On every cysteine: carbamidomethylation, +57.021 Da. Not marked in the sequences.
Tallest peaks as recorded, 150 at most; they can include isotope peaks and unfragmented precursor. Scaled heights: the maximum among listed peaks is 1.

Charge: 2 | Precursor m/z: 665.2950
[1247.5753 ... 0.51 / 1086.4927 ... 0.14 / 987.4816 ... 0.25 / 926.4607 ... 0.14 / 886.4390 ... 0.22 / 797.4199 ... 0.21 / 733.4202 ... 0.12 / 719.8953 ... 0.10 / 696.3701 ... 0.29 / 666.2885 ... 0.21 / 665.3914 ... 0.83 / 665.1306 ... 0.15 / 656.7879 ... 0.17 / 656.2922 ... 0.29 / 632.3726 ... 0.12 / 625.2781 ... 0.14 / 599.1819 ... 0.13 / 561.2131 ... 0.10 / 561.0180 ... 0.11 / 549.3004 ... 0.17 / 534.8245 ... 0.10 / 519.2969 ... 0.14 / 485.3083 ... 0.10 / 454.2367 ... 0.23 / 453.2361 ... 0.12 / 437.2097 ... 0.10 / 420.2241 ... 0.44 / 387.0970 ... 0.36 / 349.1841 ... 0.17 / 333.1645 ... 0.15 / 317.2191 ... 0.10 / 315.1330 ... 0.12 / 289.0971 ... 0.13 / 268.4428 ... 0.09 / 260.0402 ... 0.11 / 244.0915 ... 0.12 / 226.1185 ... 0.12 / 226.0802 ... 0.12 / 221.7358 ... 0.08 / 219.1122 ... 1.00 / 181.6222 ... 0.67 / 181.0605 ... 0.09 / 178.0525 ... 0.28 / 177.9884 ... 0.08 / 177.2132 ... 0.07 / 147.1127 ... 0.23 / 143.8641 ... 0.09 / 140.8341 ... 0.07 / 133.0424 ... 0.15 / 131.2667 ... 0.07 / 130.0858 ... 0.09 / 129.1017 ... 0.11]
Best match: QDCETFGM(+15.99)VVK
P(correct): 99%
Mods: oxidation on M8; Elemental formula: C55H88N14O20S2; Calculated mass: 1328.5741 Da; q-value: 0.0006; Source protein: Periphilin-1 (PPHLN1, Q8NEY8); Protein's organism: Homo sapiens; Observed mass: 1328.575 Da; Residues the ladder does not order: Q1-D2, G7-V10
Peak assignments:
129.1017 → y_1-18
130.0858 → y_1-17
133.0424 → Imm-C(cam)
147.1127 → y_1
226.0802 → b_2-18
244.0915 → b_2
387.0970 → b_3-17
485.3083 → y_5-64
549.3004 → y_5
632.3726 → y_6-64
656.2922 → prec-18^2
656.7879 → prec-18^2 M+1
696.3701 → y_6
733.4202 → y_7-64
797.4199 → y_7
926.4607 → y_8
1086.4927 → y_9

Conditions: Sampled organism(s): Homo sapiens. The peptides result from digestion with trypsin. Acquisition instrument: Orbitrap Eclipse. These are deconvoluted peaks, so an ion of higher charge, the precursor included, can appear at its 1+ m/z.